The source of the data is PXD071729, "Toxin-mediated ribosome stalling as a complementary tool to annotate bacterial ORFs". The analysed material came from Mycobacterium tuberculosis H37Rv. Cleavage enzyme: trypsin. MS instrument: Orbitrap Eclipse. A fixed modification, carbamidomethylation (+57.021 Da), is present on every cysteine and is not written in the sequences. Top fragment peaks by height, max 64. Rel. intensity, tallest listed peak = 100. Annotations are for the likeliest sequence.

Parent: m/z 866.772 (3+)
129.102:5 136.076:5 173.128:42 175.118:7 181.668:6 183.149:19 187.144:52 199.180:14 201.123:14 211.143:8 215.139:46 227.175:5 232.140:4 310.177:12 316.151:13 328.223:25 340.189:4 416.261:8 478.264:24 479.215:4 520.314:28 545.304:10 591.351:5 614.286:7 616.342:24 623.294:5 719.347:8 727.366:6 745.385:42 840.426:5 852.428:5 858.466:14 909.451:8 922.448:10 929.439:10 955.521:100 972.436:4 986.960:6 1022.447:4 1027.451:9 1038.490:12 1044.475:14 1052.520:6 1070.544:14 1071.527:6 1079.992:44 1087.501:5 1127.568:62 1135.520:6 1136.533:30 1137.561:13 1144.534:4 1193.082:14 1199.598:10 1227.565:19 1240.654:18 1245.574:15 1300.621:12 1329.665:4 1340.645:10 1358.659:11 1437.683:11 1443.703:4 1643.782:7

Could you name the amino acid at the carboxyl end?
Arginine, written R.

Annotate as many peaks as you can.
[(136.076, "imm Y"), (173.128, "a2"), (175.118, "y1"), (183.149, "PI-CO internal"), (187.144, "TI-CO internal"), (199.180, "IL-CO internal"), (201.123, "b2"), (211.143, "PI internal"), (215.139, "TI internal"), (227.175, "IL internal"), (232.140, "y2"), (316.151, "b3"), (328.223, "TIL internal"), (340.189, "PIE internal"), (416.261, "y4"), (478.264, "y9²⁺"), (479.215, "b4"), (545.304, "y5"), (614.286, "b12-H2O²⁺"), (616.342, "y6"), (623.294, "b12²⁺"), (745.385, "y7"), (858.466, "y8"), (929.439, "b8"), (955.521, "y9"), (1070.544, "y10"), (1087.501, "b10"), (1127.568, "y11"), (1144.534, "b11"), (1199.598, "y23²⁺"), (1227.565, "b12-H2O"), (1240.654, "y12"), (1245.574, "b12"), (1340.645, "b13-H2O"), (1358.659, "b13"), (1643.782, "b16")]

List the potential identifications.
TVDYIEAHGTGTILGDPIEAEALGR
Confidence in the match: 0.99

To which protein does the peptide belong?
Polyketide synthase Pks13 (pks13, I6X8D2), residues 416 to 440.

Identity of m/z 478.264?
You are looking at y9²⁺ at m/z 478.264, which corresponds to the last 9 residues (PIEAEALGR), charge 2+.